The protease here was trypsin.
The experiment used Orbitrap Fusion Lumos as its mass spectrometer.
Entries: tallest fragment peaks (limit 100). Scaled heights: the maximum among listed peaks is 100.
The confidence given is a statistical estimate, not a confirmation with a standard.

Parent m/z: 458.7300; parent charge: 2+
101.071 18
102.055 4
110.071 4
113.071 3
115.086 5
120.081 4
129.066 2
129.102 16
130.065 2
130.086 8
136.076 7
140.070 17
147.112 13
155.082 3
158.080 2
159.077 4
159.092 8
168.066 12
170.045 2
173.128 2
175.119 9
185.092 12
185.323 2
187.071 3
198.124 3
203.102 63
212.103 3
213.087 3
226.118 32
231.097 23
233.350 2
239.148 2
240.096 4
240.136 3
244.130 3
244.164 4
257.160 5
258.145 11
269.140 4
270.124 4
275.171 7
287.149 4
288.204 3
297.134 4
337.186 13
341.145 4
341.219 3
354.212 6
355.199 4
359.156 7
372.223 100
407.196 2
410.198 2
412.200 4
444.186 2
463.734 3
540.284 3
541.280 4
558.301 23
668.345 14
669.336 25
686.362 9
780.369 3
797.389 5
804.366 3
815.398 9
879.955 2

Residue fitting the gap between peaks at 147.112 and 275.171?
For a gap of 128.059, the match is glutamine (Q), with residue mass 128.059.

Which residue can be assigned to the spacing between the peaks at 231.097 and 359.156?
Here the gap is 128.059, a match for glutamine (Q) with its residue mass of 128.059.

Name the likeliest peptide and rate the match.
TEQWPQK (prob. 99%)

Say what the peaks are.
mz,ion
147.112,y1
275.171,y2
372.223,y3
558.301,y4
686.362,y5
815.398,y6
231.097,b2
359.156,b3
129.102,y1-H2O
130.086,y1-NH3
257.160,y2-H2O
258.145,y2-NH3
354.212,y3-H2O
355.199,y3-NH3
541.280,y4-NH3
669.336,y5-NH3
797.389,y6-H2O
213.087,b2-H2O
341.145,b3-H2O
203.102,a2
198.124,internal-PQ-CO
226.118,internal-PQ
412.200,internal-QWP
444.186,internal-EQW
101.071,immonium Q
102.055,immonium E
159.092,immonium W